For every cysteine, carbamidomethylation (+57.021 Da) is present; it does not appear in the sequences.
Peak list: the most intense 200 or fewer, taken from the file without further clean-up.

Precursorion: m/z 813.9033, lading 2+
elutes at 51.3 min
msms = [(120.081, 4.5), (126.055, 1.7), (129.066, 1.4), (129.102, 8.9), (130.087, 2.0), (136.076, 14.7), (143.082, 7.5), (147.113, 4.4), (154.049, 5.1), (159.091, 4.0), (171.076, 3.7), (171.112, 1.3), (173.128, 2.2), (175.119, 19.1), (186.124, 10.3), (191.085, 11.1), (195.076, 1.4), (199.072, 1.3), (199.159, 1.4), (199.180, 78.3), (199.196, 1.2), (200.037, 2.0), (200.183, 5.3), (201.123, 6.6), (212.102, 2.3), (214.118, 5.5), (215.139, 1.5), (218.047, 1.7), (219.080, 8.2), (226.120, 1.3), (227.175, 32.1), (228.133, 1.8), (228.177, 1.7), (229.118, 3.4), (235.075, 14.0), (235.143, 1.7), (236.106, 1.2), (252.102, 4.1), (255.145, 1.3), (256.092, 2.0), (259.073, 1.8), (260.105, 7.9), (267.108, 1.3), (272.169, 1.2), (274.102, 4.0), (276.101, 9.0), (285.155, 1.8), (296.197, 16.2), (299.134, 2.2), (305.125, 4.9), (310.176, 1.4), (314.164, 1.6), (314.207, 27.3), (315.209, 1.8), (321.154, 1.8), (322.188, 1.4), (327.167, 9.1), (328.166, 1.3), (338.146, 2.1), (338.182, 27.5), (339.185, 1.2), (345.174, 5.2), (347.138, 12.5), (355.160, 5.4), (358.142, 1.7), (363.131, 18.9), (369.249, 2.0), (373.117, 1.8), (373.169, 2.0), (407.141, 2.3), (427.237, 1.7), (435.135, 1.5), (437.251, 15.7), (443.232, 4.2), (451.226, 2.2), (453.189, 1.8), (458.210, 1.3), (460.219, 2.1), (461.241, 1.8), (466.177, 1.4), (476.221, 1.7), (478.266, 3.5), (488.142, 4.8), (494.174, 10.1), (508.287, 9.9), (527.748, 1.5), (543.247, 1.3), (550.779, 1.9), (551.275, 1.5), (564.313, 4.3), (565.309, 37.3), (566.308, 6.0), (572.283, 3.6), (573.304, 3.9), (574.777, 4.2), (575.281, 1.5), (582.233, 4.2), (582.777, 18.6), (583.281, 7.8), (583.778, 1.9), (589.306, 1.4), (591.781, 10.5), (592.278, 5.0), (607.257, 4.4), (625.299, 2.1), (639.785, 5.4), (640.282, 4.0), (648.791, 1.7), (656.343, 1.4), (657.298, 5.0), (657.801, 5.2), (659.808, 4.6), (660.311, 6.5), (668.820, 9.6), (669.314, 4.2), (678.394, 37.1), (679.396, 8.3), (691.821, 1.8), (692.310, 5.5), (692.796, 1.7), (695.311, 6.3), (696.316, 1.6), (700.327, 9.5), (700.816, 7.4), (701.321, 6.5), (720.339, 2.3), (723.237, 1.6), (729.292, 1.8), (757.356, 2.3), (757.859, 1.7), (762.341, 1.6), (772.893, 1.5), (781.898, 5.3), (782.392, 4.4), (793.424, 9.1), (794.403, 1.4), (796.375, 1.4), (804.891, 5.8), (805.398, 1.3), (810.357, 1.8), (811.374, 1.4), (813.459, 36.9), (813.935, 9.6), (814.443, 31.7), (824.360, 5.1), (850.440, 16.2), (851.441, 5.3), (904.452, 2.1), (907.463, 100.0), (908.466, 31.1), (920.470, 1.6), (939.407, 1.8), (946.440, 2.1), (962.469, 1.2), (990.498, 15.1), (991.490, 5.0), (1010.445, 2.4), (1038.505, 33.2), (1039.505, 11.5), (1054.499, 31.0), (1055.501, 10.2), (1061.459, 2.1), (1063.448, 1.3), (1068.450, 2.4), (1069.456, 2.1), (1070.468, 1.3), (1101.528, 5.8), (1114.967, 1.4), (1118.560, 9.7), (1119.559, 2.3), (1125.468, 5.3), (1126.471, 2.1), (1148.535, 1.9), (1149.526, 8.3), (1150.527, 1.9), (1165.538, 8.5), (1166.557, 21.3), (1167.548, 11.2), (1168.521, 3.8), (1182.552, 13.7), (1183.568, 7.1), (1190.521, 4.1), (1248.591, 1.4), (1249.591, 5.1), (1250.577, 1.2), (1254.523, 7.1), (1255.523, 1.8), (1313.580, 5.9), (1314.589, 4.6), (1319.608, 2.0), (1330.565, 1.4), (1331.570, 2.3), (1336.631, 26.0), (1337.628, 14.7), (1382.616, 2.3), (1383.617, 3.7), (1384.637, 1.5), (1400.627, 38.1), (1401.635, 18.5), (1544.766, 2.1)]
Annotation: [(175.12, "y1 +R"), (338.18, "y2 +Y"), (437.25, "y3 +V"), (508.29, "y4 +A"), (565.31, "y5 +G"), (678.39, "y6 +L"), (793.42, "y7 +D"), (850.44, "y8 +G"), (907.46, "y9 +G"), (1054.50, "y10 +M(ox)"), (527.75, "y10 2+"), (1182.55, "y11 +Q"), (591.78, "y11 2+"), (1313.58, "y12 +M"), (657.30, "y12 2+"), (1400.63, "y13 +S"), (700.82, "y13 2+"), (757.36, "y14 2+ +I"), (227.18, "b2 +II"), (314.21, "b3 +S"), (573.30, "b5 +MQ"), (720.34, "b6 +M(ox)"), (321.15, "y2-NH3"), (990.50, "y10-CH4SO"), (1118.56, "y11-CH4SO"), (1165.54, "y11-NH3"), (582.78, "y11-H2O 2+"), (1249.59, "y12-CH4SO"), (625.30, "y12-CH4SO 2+"), (648.79, "y12-NH3 2+"), (1336.63, "y13-CH4SO"), (1382.62, "y13-H2O"), (1383.62, "y13-NH3"), (668.82, "y13-CH4SO 2+"), (691.82, "y13-H2O 2+"), (692.31, "y13-NH3 2+"), (296.20, "b3-H2O"), (427.24, "b4-H2O"), (656.34, "b6-CH4SO"), (199.18, "a2"), (781.90, "precursor-CH4SO 2+"), (804.89, "precursor-H2O 2+"), (129.07, "internal GA"), (171.11, "internal LG"), (173.13, "internal IS-CO"), (191.09, "internal SM-CO"), (201.12, "internal IS"), (219.08, "internal SM"), (228.13, "internal GAV"), (229.12, "internal DL"), (260.11, "internal MQ"), (276.10, "internal QM(ox)"), (347.14, "internal SMQ"), (407.14, "internal MQM(ox)"), (460.22, "internal ISMQ"), (494.17, "internal SMQM(ox)"), (136.08, "imm. Y"), (200.18, "a2 iso1"), (228.18, "b2 iso1"), (315.21, "b3 iso1"), (339.19, "y2 iso1"), (566.31, "y5 iso1"), (583.28, "y11-H2O 2+ iso1"), (583.78, "y11-H2O 2+ iso2"), (592.28, "y11 2+ iso1"), (657.80, "y12 2+ iso1"), (679.40, "y6 iso1"), (701.32, "y13 2+ iso1"), (757.86, "y14 2+ iso1"), (782.39, "precursor-CH4SO 2+ iso1"), (805.40, "precursor-H2O 2+ iso1"), (851.44, "y8 iso1"), (908.47, "y9 iso1"), (1055.50, "y10 iso1"), (1119.56, "y11-CH4SO iso1"), (1314.59, "y12 iso1"), (1337.63, "y13-CH4SO iso1"), (1401.64, "y13 iso1")]
Top candidate: IISMQM(ox)GGDLGAVYR
Estimated confidence: 90%
Alternative assignments: IISM(ox)QMGGDLGAVYR, probability 10%
Share of listed intensity explained: 64%; Bonds covered: 14 of 14; Protein: arginine kinase (PSYICH_LOCUS4145, A0A9P0CNS8); Taxon: Psylliodes chrysocephalus; Order not shown by the fragments: none

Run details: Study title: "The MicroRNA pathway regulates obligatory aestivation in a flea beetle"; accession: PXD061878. Sample origin: Psylliodes chrysocephalus. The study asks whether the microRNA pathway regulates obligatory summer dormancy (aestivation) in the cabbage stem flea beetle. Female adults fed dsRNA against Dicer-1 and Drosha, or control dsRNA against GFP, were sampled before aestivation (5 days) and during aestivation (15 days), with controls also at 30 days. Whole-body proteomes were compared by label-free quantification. Sample details: material: whole body, adult females (pool of 4). The protease here was trypsin. Mass spectrometer Q Exactive, fragmentation HCD.